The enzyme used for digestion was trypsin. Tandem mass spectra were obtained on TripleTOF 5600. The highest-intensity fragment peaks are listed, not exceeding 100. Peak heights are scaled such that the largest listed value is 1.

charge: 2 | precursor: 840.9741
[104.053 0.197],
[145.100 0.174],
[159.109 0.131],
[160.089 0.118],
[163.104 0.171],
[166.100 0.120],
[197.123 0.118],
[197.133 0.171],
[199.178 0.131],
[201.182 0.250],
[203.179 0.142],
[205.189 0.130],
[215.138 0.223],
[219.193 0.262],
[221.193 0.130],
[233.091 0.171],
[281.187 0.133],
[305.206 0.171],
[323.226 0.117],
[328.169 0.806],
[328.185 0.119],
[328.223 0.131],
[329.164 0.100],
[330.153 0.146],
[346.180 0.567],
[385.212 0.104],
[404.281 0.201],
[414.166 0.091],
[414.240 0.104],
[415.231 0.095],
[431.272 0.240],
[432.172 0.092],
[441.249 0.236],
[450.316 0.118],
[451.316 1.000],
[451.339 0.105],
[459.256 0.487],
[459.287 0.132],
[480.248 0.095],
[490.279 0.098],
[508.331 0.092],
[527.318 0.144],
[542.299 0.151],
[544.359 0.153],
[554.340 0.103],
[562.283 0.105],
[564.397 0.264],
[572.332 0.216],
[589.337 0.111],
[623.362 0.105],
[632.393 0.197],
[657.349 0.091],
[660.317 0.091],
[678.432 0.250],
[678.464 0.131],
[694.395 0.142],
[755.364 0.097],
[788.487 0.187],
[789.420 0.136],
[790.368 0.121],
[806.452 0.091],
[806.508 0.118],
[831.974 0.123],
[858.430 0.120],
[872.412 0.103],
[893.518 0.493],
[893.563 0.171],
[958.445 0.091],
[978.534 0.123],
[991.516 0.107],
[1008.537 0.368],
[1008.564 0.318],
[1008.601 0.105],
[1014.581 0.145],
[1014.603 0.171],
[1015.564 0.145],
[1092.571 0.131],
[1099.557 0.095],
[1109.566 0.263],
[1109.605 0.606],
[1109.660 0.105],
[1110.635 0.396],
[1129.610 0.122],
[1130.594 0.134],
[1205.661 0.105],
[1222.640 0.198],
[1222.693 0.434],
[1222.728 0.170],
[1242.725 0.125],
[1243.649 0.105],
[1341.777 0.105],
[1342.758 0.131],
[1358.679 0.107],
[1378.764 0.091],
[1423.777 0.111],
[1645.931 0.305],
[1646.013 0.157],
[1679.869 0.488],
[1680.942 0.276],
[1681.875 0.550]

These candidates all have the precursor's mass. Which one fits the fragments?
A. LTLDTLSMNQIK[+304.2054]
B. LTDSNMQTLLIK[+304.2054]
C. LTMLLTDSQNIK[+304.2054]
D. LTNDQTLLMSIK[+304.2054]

The answer is LTMLLTDSQNIK[+304.2054], option C. b and y ions matched in the spectrum: 5 for A, 3 for B, 11 for C and 3 for D.

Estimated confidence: confident
Ion assignments:
m/z 451.316: y1
m/z 328.169: b3-H2O
m/z 1109.605: y7
m/z 346.180: b3
m/z 893.518: y5
m/z 459.256: b4
m/z 1222.693: y8
m/z 1008.564: y6
m/z 1680.942: prec
m/z 564.397: y2
m/z 678.432: y3
m/z 441.249: b4-H2O
m/z 215.138: b2
m/z 104.053: Imm-M
m/z 788.487: y4-H2O
m/z 1092.571: y7-NH3
m/z 328.223: LLT internal
m/z 831.974: prec-H2O²⁺
m/z 806.508: y4
m/z 991.516: y6-NH3
m/z 1205.661: y8-NH3
m/z 554.340: b5-H2O
m/z 1099.557: b10-H2O
m/z 432.172: TDSQ internal